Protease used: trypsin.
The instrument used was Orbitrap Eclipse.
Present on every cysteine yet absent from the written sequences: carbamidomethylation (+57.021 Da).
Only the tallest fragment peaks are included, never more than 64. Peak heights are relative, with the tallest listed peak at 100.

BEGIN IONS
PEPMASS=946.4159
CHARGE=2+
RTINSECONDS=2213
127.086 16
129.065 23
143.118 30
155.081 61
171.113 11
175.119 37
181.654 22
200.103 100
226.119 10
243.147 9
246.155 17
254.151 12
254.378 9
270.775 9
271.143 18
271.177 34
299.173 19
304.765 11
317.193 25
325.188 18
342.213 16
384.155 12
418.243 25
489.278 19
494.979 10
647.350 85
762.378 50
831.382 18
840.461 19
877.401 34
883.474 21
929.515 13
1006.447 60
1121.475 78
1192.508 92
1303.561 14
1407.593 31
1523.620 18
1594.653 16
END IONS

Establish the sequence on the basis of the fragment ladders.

The precursor has m/z 946.4159 and charge 2+, which gives a neutral mass of 1890.817 Da.

The y series goes from the C-terminus, and its starting value is water plus a proton (19.018):
y1 175.119: +156.101 = R
y2 246.155: +71.036 = A
y3 317.193: +71.038 = A
y4 418.243: +101.050 = T
y5 489.278: +71.035 = A
y7 647.350: +158.072 = a mass that would fit A + S, or G + T
y8 762.378: +115.028 = D
y9 877.401: +115.023 = D
y10 1006.447: +129.046 = E
y11 1121.475: +115.028 = D
y12 1192.508: +71.033 = A
y14 1407.593: +215.085 = a mass that would fit N + T, or Q + S
The last y ion falls 484.23 short of MH+, which corresponds to an unassigned stretch

b ions read from the N-terminal end; the starting point is a proton (1.007):
b? 129.065: +128.058 = a mass that would fit Q, or A + G
b? 200.103: +71.038 = A
b? 299.173: +99.070 = V

Given the precursor mass, the b ion at 299.173 and the y ion at 1407.593 break bonds that are 186.07 apart: a mass that would fit W, or A + D, or E + G

That gives <128.058>AV<186.07><215.085>ADEDD<158.072>ATAAR; these steps do not settle the rest.

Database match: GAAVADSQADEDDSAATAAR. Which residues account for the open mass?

- GA: calculated 128.059, observed 128.058
- AD: calculated 186.064, observed 186.07
- SQ: calculated 215.091, observed 215.085
- SA: calculated 158.069, observed 158.072
Its calculated mass is 1890.819 Da, and the precursor gives 1890.817.

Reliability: 99%
Annotation: 129.065 (b2), 143.118 (internal AV-CO), 171.113 (internal AV), 175.119 (y1), 200.103 (b3), 246.155 (y2), 271.177 (a4), 299.173 (b4), 317.193 (y3), 418.243 (y4), 489.278 (y5), 647.350 (y7), 762.378 (y8), 877.401 (y9), 1006.447 (y10), 1121.475 (y11), 1192.508 (y12), 1303.561 (y13-NH3), 1407.593 (y14)